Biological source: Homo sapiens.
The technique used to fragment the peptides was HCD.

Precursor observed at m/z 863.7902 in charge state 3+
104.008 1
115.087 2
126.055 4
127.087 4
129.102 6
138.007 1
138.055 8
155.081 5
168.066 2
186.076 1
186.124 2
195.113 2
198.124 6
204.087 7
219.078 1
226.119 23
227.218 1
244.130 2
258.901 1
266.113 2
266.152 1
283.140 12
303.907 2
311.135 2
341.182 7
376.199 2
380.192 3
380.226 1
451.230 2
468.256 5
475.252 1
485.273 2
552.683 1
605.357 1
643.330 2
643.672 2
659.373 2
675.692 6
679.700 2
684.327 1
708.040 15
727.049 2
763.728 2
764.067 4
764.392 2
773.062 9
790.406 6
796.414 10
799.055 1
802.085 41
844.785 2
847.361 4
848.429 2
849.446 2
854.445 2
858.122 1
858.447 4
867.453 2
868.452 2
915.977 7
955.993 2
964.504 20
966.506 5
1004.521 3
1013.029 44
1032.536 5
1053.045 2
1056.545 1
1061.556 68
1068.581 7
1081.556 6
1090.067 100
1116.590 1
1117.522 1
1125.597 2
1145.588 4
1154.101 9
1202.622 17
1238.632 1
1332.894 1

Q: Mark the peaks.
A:
| m/z | ion |
|---|---|
| 127.087 | internal GP-CO |
| 155.081 | internal GP |
| 186.124 | b2 |
| 195.113 | internal PP |
| 226.119 | b5-NH3^2 |
| 244.130 | y2 |
| 266.152 | b3-NH3 |
| 283.140 | internal PQG |
| 341.182 | y3 |
| 380.192 | internal PQGP |
| 451.230 | b5-NH3 |
| 468.256 | b5 |
| 802.085 | y23^3 |
| 844.785 | y24^3 |
| 848.429 | y8 |
| 858.122 | parent-NH3^3 |
| 867.453 | y16^2 |
| 915.977 | y17^2 |
| 955.993 | y18-NH3^2 |
| 964.504 | y18^2 |
| 1004.521 | y9 |
| 1013.029 | y19^2 |
| 1053.045 | y20-NH3^2 |
| 1061.556 | y20^2 |
| 1081.556 | y21-NH3^2 |
| 1090.067 | y21^2 |
| 1116.590 | b22-NH3^2 |
| 1145.588 | y22-NH3^2 |
| 1154.101 | y22^2 |
| 1202.622 | y23^2 |
| 1238.632 | y11 |

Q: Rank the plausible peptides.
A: GKPQGPPPPPQGGRPHRPPQGQPPQ
Probability correct: 0.99
Runners-up: none found